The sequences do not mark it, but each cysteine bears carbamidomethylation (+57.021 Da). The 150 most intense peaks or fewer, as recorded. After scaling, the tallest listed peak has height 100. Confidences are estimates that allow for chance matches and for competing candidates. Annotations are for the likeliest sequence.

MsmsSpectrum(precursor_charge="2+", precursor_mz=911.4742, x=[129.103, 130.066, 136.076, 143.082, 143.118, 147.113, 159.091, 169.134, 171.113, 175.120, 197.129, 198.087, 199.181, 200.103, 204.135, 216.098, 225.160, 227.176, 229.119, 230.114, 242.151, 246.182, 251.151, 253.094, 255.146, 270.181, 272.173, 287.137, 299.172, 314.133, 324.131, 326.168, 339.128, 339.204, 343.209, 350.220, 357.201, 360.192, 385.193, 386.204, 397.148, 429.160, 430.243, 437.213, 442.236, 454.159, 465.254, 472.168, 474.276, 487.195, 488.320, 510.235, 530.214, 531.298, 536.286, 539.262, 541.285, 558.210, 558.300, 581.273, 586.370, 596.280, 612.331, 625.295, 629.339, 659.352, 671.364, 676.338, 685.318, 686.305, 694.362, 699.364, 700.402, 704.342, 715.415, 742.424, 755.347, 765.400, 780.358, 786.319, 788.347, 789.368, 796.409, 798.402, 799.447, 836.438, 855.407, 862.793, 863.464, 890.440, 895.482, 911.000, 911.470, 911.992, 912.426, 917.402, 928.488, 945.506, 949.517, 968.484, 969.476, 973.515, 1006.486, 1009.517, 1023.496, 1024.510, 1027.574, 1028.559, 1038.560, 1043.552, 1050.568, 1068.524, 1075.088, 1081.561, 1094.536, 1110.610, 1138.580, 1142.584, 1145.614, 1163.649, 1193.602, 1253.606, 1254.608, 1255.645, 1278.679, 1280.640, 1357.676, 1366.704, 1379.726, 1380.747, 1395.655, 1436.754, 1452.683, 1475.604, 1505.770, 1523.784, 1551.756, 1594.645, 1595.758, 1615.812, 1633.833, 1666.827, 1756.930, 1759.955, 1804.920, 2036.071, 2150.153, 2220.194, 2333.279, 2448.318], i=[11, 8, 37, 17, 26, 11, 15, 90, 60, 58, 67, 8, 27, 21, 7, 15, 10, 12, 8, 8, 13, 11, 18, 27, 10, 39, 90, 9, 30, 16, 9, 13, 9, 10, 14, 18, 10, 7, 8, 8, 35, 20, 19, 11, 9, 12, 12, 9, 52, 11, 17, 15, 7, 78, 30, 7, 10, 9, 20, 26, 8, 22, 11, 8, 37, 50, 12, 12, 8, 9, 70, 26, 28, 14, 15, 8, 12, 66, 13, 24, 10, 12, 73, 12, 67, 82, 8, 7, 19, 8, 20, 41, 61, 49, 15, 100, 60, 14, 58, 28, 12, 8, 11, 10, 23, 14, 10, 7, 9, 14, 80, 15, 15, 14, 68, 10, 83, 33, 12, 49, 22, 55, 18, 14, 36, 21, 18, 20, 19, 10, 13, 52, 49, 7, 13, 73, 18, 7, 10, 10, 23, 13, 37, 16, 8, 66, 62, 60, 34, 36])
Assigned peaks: 147.113 [y1]; 246.182 [y2]; 474.276 [y4]; 531.298 [y5]; 694.362 [y6]; 765.400 [y7]; 836.438 [y8]; 949.517 [y9]; 1050.568 [y10]; 1163.649 [y11]; 1278.679 [y12]; 1379.726 [y13]; 1436.754 [y14]; 1523.784 [y15]; 171.113 [b2]; 299.172 [b3]; 386.204 [b4]; 129.103 [y1-H2O]; 1505.770 [y15-H2O]; 1633.833 [y16-H2O]; 143.118 [a2]; 287.137 [AQS internal]; 385.193 [GPMV internal]; 136.076 [immonium Y]
Ranked matches:
#1 VAQSGTDLTLAAYGPMVK: secure, 99%
Formula: C80H132N20O26S | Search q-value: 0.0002 | From protein: 3-methyl-2-oxobutanoate dehydrogenase subunit beta (bkdB3, A0ABY3Z2G3) | Protein positions: 200-217 | Species: Streptomyces rimosus | Order taken from the database: V1-A2, P15-M16

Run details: Species: Streptomyces rimosus subsp. rimosus. Digestion enzyme: trypsin. MS instrument: Q Exactive HF. Fragment peaks have been charge-reduced to 1+ wherever their charge could be determined.